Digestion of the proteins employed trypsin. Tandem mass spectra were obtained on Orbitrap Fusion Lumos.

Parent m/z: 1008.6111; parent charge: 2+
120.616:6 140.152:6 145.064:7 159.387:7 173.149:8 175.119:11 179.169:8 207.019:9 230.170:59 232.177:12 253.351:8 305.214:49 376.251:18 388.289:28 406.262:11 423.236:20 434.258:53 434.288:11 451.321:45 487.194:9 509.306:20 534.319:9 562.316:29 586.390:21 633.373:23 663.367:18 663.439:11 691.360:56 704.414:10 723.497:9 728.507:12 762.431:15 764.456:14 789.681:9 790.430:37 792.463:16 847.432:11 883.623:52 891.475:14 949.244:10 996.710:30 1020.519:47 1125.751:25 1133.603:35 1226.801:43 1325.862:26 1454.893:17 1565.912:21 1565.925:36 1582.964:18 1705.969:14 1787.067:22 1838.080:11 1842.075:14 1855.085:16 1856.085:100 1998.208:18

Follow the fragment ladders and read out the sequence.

The precursor has m/z 1008.6111 and charge 2+, which gives a neutral mass of 2015.208 Da.

y series, C-terminal end first, starting from the mass of water plus a proton (19.018):
y1 451.321: +432.303 = K(+304.21)
y2 883.623: +432.302 = K(+304.21)
y3 996.710: +113.087 = L/I
y4 1125.751: +129.041 = E
y5 1226.801: +101.050 = T
y6 1325.862: +99.061 = V
y8 1582.964: +257.102 = tentatively A + W, or E + Q, order unknown
Between the last y ion and the whole peptide (MH+): 433.25 = E with the terminal +304.21

Series: b; read from: N-terminus; start: a proton (1.007):
b1 434.258: +433.251 = E with the terminal +304.21
b2 562.316: +128.058 = Q
b3 691.360: +129.044 = E
b4 790.430: +99.070 = V
b5 891.475: +101.045 = T
b6 1020.519: +129.044 = E
b7 1133.603: +113.084 = L/I
b8 1565.912: +432.309 = K(+304.21)
Subtract the last b ion from the whole peptide (MH+, less water): 432.29 = K(+304.21)

Peptide matched to the spectrum: (tmtpro)-EQEVTELK(tmtpro)K(tmtpro), computed mass 2015.208 Da. The masses do not tell L from I, so that choice is not read from the ladders.

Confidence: 99%
Peak assignments: 691.360 (b3), 434.258 (b1), 883.623 (y2), 305.214 (intact tag), 1020.519 (b6), 451.321 (y1), 1226.801 (y5), 790.430 (b4), 1133.603 (b7), 996.710 (y3), 562.316 (b2), 1325.862 (y6), 1125.751 (y4), 1565.912 (b8), 1582.964 (y8), 663.367 (a3), 762.431 (a4), 891.475 (b5), 406.262 (a1), 663.439 (y6^2+), 534.319 (a2)